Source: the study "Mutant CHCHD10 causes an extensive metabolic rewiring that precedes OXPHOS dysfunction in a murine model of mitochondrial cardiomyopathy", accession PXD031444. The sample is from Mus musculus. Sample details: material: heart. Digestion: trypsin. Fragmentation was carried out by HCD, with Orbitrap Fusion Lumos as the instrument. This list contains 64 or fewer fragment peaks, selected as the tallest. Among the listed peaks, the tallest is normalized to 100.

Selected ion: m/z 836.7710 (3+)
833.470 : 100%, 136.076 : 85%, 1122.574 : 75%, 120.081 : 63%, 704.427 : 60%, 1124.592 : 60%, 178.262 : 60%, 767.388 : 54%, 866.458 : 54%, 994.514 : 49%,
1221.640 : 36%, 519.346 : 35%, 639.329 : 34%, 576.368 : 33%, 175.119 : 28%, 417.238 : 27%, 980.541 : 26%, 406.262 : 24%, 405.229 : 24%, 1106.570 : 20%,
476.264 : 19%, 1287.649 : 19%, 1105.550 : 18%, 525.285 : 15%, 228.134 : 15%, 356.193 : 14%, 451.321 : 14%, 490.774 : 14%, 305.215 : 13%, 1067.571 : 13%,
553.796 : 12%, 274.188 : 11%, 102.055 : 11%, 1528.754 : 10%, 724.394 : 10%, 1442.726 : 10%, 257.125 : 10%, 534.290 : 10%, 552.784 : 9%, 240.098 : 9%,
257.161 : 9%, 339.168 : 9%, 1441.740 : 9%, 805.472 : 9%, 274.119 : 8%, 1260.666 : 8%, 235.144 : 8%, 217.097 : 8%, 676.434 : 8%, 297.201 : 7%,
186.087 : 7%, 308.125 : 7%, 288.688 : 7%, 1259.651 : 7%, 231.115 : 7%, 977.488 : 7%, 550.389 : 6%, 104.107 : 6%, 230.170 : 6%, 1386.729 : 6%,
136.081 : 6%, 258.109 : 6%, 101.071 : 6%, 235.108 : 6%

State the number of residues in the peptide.
A total of 19 residues.

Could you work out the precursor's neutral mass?
2507.291 Da [(m/z − 1.00728) × 3].

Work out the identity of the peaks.
175.12	y1 +R
274.19	y2 +V
405.23	y3 +M
476.26	y4 +A
639.33	y5 +Y
767.39	y6 +Q
866.46	y7 +V
994.51	y8 +Q
1122.57	y9 +Q
1221.64	y10 +V
1441.74	y12 +GY
1528.75	y13 +S
406.26	b1 +[TMTpro]-T
519.35	b2 +L
576.37	b3 +G
704.43	b4 +Q
833.47	b5 +E
980.54	b6 +F
1067.57	b7 +S
1124.59	b8 +G
1287.65	b9 +Y
1386.73	b10 +V
257.16	y2-17
977.49	y8-17
1105.55	y9-17
676.43	a4
805.47	a5
186.09	internal GQ
217.10	internal FS-18
228.13	internal VQ
231.12	internal MV
235.11	internal FS
240.10	internal QE-18
257.13	internal QQ
258.11	internal QE
308.13	internal SGY
356.19	internal VQQ
101.07	Imm-Q
102.06	Imm-E
120.08	Imm-F
136.08	Imm-Y
305.22	intact tag

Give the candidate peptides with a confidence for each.
1. [TMTpro]-TLGQEFSGYVQQVQYAMVR (0.99)